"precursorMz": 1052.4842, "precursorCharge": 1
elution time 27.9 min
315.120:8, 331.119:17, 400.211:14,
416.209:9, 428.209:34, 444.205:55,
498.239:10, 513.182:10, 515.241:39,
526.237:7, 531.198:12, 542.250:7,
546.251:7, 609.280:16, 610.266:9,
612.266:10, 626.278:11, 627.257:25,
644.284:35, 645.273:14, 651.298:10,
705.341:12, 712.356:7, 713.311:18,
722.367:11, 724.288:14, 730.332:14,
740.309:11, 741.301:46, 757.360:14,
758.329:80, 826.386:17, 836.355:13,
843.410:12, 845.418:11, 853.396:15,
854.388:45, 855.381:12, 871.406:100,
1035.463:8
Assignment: NTDIAENLY (confident, 99%)
Formula: C45H69N11O18 | Monoisotopic mass: 1051.4822 Da | Explained intensity: 74% | Bond coverage: 6 of 8 | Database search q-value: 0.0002 | Order not fixed by the main ion series: N1-D3
Annotated peaks:
m/z 331.12: b3
m/z 416.21: a4
m/z 428.21: int(IAEN)
m/z 444.21: b4
m/z 515.24: b5
m/z 609.28: y5
m/z 626.28: b6-H2O
m/z 627.26: b6-NH3
m/z 644.28: b6
m/z 705.34: y6-NH3
m/z 722.37: y6
m/z 730.33: a7
m/z 740.31: b7-H2O
m/z 741.30: b7-NH3
m/z 758.33: b7
m/z 843.41: a8
m/z 853.40: b8-H2O
m/z 854.39: b8-NH3
m/z 855.38: b8-NH3 isotope
m/z 871.41: b8
m/z 1035.46: parent-NH3

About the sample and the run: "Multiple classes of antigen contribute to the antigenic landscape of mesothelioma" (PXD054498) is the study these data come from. The sample material stems from Homo sapiens. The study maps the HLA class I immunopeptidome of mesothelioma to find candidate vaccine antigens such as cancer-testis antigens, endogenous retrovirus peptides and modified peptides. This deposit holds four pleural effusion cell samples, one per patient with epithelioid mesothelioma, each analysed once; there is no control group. Sample conditions: material: pleural effusion cells; clinical group: epithelioid malignant pleural mesothelioma; extract: HLA class I peptides (W6/32 immunoprecipitation). The peptides under study were measured in the absence of a protease digestion step. Instrument: Bruker Daltonics timsTOF series.